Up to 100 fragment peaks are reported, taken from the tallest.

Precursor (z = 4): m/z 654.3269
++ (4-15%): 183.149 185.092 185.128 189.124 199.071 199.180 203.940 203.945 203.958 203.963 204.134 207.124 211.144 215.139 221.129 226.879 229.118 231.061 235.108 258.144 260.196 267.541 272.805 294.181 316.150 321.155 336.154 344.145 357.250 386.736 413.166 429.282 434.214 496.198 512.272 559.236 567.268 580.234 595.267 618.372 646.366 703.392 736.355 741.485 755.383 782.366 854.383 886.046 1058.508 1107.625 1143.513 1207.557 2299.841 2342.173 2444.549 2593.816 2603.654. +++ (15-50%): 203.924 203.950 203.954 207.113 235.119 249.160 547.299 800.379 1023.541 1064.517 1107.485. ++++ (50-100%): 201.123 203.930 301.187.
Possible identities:
#1 GPTSASDIAIDDISFTPC(cam)THVKPGK - 90%
Elemental formula: C113H180N30O39S | Monoisotopic mass: 2613.2745 Da | Mass error: +1.5 ppm | Matched intensity: 17% | Cleavages seen: 6 of 24 | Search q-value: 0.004
Assigned peaks: 204.134 y2 | 301.187 y3 | 429.282 y4 | 512.272 y9(2+) | 782.366 b9-H2O | 800.379 b9 | 1023.541 y9 | 1143.513 b12

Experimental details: The proteins had been digested by trypsin. Spectra were acquired on Q Exactive.